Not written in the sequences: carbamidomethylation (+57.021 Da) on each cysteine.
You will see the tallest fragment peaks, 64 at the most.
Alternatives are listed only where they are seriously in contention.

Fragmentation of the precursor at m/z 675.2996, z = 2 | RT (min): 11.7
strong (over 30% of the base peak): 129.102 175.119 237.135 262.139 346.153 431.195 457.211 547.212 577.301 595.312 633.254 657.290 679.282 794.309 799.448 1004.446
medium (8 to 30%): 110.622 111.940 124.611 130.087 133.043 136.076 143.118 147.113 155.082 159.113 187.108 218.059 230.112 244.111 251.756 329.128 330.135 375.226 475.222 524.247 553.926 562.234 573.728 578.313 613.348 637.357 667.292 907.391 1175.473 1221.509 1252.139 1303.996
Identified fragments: 175.119 y1, 679.282 y6, 794.309 y7, 907.391 y8, 1004.446 y9, 1221.509 y11, 346.153 b3, 1175.473 b11, 329.128 b3-NH3, 133.043 immonium C(cam)
Suggested sequence: KGCPLDTGCGER
Estimated confidence: almost certain
Bond coverage: 6 of 11
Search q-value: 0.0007
Taxon: Salmo salar
Precursor neutral mass: 1348.585 Da
Residues the ladder does not order: G2-C3, T7-E11

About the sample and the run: The sample is from Salmo salar. Recorded for this sample: material: blood serum. Proteins were digested with trypsin. Tandem mass spectra were obtained on Q Exactive by means of HCD fragmentation.